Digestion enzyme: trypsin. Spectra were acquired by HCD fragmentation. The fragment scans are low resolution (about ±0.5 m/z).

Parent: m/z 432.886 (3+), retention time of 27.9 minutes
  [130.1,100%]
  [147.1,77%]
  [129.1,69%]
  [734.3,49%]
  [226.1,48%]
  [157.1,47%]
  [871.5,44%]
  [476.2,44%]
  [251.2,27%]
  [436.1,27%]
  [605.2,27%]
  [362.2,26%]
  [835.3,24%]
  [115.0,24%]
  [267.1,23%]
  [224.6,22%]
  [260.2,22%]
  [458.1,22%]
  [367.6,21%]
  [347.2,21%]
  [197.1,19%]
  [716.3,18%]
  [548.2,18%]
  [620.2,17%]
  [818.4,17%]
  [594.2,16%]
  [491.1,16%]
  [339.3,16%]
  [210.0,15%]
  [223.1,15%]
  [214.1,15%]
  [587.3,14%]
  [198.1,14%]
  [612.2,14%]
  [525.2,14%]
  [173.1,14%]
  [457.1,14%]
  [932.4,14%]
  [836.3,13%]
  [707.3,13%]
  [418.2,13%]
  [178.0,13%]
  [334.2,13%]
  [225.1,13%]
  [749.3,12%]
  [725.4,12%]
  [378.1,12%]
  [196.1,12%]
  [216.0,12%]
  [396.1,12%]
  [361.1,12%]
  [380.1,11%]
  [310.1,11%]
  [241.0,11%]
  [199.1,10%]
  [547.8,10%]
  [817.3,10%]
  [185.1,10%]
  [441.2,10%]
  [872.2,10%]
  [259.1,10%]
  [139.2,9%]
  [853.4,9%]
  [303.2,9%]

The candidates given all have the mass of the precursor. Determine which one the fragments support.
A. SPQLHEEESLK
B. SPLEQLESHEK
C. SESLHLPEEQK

A. Counting the matched b and y ions gives 11 for A, 4 for B and 5 for C.

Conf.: 99%
Peak identities:
129.1 y1-H2O+
130.1 y1-NH3+
147.1 y1+
157.1 a2+
185.1 b2+
260.2 y2+
303.2 y5++
347.2 y3+
367.6 y6++
436.1 y7++
476.2 y4+
605.2 y5+ or y10++
734.3 y6+
871.5 y7+
932.4 b8-H2O+